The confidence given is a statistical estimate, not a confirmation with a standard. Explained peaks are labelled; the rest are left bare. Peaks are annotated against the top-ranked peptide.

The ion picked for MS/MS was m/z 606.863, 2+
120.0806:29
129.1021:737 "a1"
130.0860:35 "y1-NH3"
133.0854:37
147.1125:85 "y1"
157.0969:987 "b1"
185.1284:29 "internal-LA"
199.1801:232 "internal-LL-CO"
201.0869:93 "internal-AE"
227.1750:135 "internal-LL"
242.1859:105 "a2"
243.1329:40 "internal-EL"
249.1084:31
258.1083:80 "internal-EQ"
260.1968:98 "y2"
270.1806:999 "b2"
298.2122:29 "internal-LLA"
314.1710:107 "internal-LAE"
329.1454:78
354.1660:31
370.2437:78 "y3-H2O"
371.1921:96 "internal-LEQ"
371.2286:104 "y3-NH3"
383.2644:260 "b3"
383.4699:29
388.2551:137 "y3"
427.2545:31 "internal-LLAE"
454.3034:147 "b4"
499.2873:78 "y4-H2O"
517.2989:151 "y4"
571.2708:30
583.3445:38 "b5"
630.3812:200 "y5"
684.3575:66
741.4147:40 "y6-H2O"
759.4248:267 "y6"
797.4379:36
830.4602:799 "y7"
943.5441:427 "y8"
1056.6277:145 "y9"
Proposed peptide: (+43.01)-ILLAELEQLK
Certainty: 90%
Alternative assignments: none in contention
Modified residues: carbamylation on the N-terminus | Formula: C55H97N13O17 | Backbone bonds with an ion: 9 of 9 | Protein match: Vimentin (VIM, P08670) | Location: 130-139 | Residues whose order the peaks leave open: none

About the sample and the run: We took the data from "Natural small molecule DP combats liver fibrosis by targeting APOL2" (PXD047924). This sample is of Homo sapiens origin. Sample details: strain: LX-2; material: hepatic stellate cells (live-cell labeling); comparison: 10 µM DP-PT probe versus no-probe control. Digest: trypsin. MS/MS on Q Exactive, fragmentation by HCD.